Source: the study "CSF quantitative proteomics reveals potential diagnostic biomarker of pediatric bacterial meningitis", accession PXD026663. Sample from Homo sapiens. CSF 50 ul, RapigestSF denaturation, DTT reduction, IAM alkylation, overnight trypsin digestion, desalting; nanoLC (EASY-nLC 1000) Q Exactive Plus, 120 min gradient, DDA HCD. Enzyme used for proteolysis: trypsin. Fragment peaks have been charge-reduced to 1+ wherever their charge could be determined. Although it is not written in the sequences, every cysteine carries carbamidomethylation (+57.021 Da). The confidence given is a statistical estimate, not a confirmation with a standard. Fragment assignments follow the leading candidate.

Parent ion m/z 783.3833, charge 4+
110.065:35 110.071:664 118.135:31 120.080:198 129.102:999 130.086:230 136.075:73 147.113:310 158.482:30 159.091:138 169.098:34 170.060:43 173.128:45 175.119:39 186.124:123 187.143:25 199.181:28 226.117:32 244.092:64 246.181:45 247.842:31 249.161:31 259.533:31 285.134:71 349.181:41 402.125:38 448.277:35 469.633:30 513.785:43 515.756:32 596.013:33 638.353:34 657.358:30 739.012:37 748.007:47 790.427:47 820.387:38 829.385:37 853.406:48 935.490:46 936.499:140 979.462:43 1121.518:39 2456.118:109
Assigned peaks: y1 +K 147.113, y2 +V 246.181, y4 +TT 448.277, y7 +DQV 790.427, y9++ +HV 513.785, y14++ 829.385, b2 +GK 186.124, b5 +WER 657.358, b8++ +PFE 515.756, b16++ 979.462, b18++ +FH 1121.518, b18+++ 748.007, b20 +VD 2456.118, y1-H2O 129.102, y1-NH3 130.086, y14-H2O++ 820.387, b2-NH3 169.098, int. DQ 244.092, int. FH 285.134, immonium H 110.071, immonium F 120.080, immonium W 159.091
Best candidate: GKWERPFEVKDTEEED(-h2o)FHVDQVTTVK 0.15 or GKWERPFEVKDTE(-h2o)EEDFHVDQVTTVK 0.05 or GKWERPFEVKDTEE(-h2o)EDFHVDQVTTVK 0.05 or GKWERPFEVKDTEEE(-h2o)DFHVDQVTTVK 0.05
The site of the modification is ambiguous.